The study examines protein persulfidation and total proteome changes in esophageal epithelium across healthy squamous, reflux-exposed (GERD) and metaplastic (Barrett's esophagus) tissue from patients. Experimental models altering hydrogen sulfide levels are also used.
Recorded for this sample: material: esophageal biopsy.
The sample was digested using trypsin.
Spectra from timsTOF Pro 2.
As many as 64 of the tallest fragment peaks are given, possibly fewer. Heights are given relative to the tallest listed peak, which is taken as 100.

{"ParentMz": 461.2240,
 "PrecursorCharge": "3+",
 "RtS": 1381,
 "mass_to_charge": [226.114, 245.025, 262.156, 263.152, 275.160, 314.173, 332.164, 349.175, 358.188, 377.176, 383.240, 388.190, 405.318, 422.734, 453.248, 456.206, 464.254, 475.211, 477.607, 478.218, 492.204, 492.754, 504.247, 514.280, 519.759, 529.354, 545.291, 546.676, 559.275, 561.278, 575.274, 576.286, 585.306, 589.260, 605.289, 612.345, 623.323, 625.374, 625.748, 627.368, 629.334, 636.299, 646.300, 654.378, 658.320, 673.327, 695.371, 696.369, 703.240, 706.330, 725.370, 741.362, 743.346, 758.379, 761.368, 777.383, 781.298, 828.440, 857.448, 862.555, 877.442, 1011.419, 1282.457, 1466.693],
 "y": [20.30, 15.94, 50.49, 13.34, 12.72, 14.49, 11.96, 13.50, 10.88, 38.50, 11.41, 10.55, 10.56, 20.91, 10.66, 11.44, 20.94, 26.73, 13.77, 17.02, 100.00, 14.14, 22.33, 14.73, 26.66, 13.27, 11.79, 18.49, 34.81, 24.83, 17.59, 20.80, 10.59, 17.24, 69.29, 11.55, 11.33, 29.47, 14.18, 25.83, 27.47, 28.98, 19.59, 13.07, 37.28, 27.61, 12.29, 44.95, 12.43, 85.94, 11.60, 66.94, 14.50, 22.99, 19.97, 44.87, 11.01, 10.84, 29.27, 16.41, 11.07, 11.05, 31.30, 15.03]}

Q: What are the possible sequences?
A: DKIM[Oxidation]ATTIDN[Deamidated]SR [0.99]

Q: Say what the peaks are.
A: {"y4": 492.204, "y6": 706.330, "y5": 605.289, "y2": 262.156, "b7": 777.383, "y3": 377.176, "b6-18": 658.320, "b4": 504.247, "internal-IM[Oxidation]A": 332.164}

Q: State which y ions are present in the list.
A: y2, y3, y4, y5 and y6.

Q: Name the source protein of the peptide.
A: Keratin, type I cytoskeletal 15 (KRT15, P19012), residues 165 to 176.

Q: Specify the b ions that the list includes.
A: b4 and b7.

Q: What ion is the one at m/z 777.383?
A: The m/z 777.383 peak is b7, meaning the first 7 residues (DKIMATT), charge 1+.